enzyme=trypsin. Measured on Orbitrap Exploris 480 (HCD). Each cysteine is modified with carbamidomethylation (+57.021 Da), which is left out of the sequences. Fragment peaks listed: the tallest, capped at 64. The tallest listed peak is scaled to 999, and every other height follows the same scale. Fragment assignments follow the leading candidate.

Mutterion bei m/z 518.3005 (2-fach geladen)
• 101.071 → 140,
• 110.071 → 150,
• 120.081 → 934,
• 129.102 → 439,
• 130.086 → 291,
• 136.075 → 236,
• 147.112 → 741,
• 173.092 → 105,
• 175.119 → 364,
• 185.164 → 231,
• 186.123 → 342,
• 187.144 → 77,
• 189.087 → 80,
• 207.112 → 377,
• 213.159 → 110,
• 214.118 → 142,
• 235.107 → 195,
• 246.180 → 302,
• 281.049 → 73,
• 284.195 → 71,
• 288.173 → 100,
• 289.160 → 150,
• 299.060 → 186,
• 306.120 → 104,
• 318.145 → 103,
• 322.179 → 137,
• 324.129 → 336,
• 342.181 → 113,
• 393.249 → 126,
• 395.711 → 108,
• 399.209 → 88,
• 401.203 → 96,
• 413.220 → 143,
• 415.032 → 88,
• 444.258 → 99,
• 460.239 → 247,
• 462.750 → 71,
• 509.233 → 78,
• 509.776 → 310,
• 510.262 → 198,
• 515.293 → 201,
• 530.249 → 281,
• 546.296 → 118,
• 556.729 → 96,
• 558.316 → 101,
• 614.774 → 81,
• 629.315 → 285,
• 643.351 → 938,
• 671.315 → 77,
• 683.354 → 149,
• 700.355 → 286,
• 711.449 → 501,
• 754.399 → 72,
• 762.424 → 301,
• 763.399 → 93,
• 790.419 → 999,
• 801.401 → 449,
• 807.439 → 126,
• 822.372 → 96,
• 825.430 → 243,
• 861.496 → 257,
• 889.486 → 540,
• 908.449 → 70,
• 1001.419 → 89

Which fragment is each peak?
mz,ion
101.071,imm(Q)
120.081,imm(F)
129.102,y1-H2O+
130.086,y1-NH3+
147.112,y1+
214.118,b4-NH3++
246.180,y2+
322.179,b6++
393.249,y3+
395.711,b7++
444.258,b4+
515.293,b5+
643.351,b6+
762.424,a7+
790.419,b7+
861.496,a8+
889.486,b8+

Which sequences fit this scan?
RSTVAQFVK, 99%

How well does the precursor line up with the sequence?
Calculated m/z 518.3009 implies an error of -0.8 ppm.